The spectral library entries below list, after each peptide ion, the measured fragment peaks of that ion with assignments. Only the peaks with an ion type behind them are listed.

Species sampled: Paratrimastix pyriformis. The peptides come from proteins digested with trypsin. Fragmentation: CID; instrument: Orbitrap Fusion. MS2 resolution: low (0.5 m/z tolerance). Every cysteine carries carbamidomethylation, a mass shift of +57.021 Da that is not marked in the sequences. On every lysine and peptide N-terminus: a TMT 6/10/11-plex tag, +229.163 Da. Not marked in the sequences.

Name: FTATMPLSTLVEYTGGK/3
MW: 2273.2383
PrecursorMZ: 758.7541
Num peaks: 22
376.3 13 y1
433.3 31 y2
434.2 5 y2 iso1
490.3 72 y3
491.3 22 y3 iso1
581.5 16 b9-H2O 2+
591.4 27 y4
592.4 5 y4 iso1
638.1 63 b10-H2O 2+
647.3 24 b10 2+
696.6 58 b11 2+
736.4 7 y5-H2O
747.3 14 y12 2+
781.4 16 b5
782.4 5 b5 iso1
842.8 44 b13 2+
865.5 6 y6-H2O
883.4 13 y6
893.4 100 b14 2+
921.7 4 b15 2+
982.6 7 y7
1292.8 4 b10
ID confidence: very strong, 99%

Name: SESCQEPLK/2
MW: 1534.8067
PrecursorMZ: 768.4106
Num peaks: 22
317.2 5 b1
376.3 31 y1
418.3 5 a2
446.2 17 b2
489.3 4 y2
533.2 7 b3
586.4 100 y3
665.2 4 a4
693.2 9 b4
697.4 6 y4-H2O
715.5 15 y4
759.7 55 p-H2O 2+
821.4 18 b5
826.5 3 y5-NH3
843.4 5 y5
922.5 14 a6
950.5 85 b6
1003.5 8 y6
1047.5 5 b7
1090.6 23 y7
1160.6 18 b8
1219.7 8 y8
ID confidence: very strong, 99%